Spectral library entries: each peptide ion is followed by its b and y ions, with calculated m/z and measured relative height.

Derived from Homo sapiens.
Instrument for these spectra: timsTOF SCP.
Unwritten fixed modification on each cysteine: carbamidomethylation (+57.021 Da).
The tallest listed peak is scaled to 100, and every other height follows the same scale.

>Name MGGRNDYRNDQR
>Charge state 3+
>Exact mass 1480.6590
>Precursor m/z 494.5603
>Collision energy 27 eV
#MZ, RelativeIntensity, Ion
303.178, 54.4, y_2
418.204, 38.6, y_3
426.210, 100.0, y_6^2+
475.717, 96.2, b_8^2+
516.235, 38.0, b_5
532.247, 39.9, y_4
590.252, 67.7, b_10^2+
631.262, 88.0, b_6

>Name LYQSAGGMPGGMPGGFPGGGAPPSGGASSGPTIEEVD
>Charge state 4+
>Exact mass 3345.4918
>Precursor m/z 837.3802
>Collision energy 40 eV
#MZ, RelativeIntensity, Ion
233.113, 91.2, y_2
405.213, 8.8, b_3
491.198, 100.0, y_4
563.282, 90.2, b_5
604.282, 86.2, y_5
677.325, 42.2, b_7
802.383, 8.8, y_7
808.366, 79.4, b_8
946.436, 53.9, y_9
962.440, 70.6, b_10
1019.461, 89.2, b_11
1150.502, 63.7, b_12
1361.598, 30.4, b_15

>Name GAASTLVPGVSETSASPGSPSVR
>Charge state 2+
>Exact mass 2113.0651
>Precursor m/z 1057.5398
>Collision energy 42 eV
#MZ, RelativeIntensity, Ion
458.272, 70.9, y_4
501.267, 86.4, b_6
600.335, 100.0, b_7
699.378, 84.5, y_7
853.478, 52.7, b_10
940.510, 74.6, b_11
1069.552, 70.9, b_12

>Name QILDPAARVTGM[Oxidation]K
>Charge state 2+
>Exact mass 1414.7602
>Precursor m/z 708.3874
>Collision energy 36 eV
#MZ, RelativeIntensity, Ion
242.150, 100.0, b_2
351.170, 51.6, y_3
355.234, 46.4, b_3
452.217, 45.8, y_4
470.261, 66.7, b_4
707.387, 52.9, y_6
709.388, 32.0, b_7
778.424, 35.9, y_7
849.461, 42.5, y_8
946.514, 53.6, y_9
1061.541, 34.6, y_10
1174.625, 49.7, y_11

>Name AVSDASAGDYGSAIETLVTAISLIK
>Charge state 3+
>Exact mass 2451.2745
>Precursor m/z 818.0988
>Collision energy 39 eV
#MZ, RelativeIntensity, Ion
422.779, 100.0, y_8^2+
444.209, 69.5, b_5
460.313, 58.0, y_4
573.397, 58.8, y_5
602.278, 75.6, b_7
644.434, 47.3, y_6
745.482, 70.2, y_7
774.326, 36.6, b_9
844.550, 67.2, y_8

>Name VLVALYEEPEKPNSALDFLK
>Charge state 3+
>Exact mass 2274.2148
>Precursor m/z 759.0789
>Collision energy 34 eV
#MZ, RelativeIntensity, Ion
213.160, 19.6, b_2
260.197, 36.3, y_2
312.228, 34.6, b_3
383.265, 58.3, b_4
407.265, 82.9, y_3
496.349, 61.2, b_5
502.774, 34.2, y_9^2+
522.292, 28.3, y_4
566.822, 42.1, y_10^2+
631.343, 11.7, y_11^2+
659.413, 29.2, b_6
679.869, 57.9, y_12^2+
706.413, 34.6, y_6
744.391, 37.9, y_13^2+
788.455, 43.8, b_7
793.445, 23.3, y_7
808.912, 67.9, y_14^2+
890.444, 96.7, y_15^2+
917.498, 32.1, b_8
946.986, 56.7, y_16^2+
982.504, 100.0, y_17^2+
1004.541, 34.6, y_9
1014.551, 36.3, b_9
1032.038, 70.4, y_18^2+
1088.580, 22.9, y_19^2+
1132.636, 17.1, y_10
1358.731, 25.4, y_12

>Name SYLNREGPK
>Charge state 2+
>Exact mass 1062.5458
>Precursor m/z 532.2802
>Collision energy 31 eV
#MZ, RelativeIntensity, Ion
244.166, 56.1, y_2
251.103, 66.3, b_2
301.187, 37.3, y_3
364.187, 100.0, b_3
430.230, 27.8, y_4
478.230, 35.3, b_4
586.331, 39.6, y_5
634.331, 41.6, b_5
700.374, 90.2, y_6
763.373, 43.5, b_6
813.458, 59.6, y_7
820.395, 29.0, b_7

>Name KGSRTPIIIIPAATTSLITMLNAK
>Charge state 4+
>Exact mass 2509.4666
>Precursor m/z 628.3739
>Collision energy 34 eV
#MZ, RelativeIntensity, Ion
332.193, 52.2, y_3
370.724, 86.8, b_7^2+
445.277, 73.5, y_4
540.350, 87.5, b_10^2+
576.317, 38.2, y_5
677.365, 63.2, y_6
716.397, 100.0, y_14^2+
740.441, 60.3, b_7
790.449, 35.3, y_7
903.533, 44.8, y_8
990.565, 42.7, y_9
1079.693, 60.3, b_10

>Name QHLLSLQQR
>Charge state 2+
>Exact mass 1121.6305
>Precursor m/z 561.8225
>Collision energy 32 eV
#MZ, RelativeIntensity, Ion
266.125, 35.9, b_2
379.209, 22.4, b_3
544.320, 100.0, y_4
631.352, 37.8, y_5
744.436, 56.0, y_6
857.520, 38.2, y_7

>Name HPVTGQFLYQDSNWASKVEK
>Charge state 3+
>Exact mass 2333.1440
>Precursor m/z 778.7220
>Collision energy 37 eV
#MZ, RelativeIntensity, Ion
384.195, 71.1, b_7^2+
440.737, 95.8, b_8^2+
524.775, 90.1, y_9^2+
582.288, 45.8, y_10^2+
590.351, 69.0, y_5
620.315, 100.0, b_6
661.388, 54.2, y_6
744.349, 73.9, b_13^2+
767.383, 43.7, b_7
784.391, 34.5, y_13^2+
847.467, 38.0, y_7
880.468, 15.5, b_8
961.510, 43.0, y_8
1043.531, 35.2, b_9
1099.050, 60.5, y_19^2+
1286.616, 41.6, b_11

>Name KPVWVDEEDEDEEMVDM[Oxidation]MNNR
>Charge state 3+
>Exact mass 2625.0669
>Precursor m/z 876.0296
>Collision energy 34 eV
#MZ, RelativeIntensity, Ion
403.205, 45.5, y_3
448.192, 58.9, y_7^2+
614.280, 91.9, b_10^2+
642.755, 51.8, y_10^2+
681.281, 81.2, y_5
796.308, 65.2, y_6
800.836, 86.6, b_13^2+
822.303, 81.2, y_13^2+
866.356, 100.0, b_14^2+
895.376, 42.8, y_7
973.404, 91.9, b_16^2+
1026.417, 36.6, y_8
1058.393, 38.4, y_17^2+
1342.580, 57.1, b_11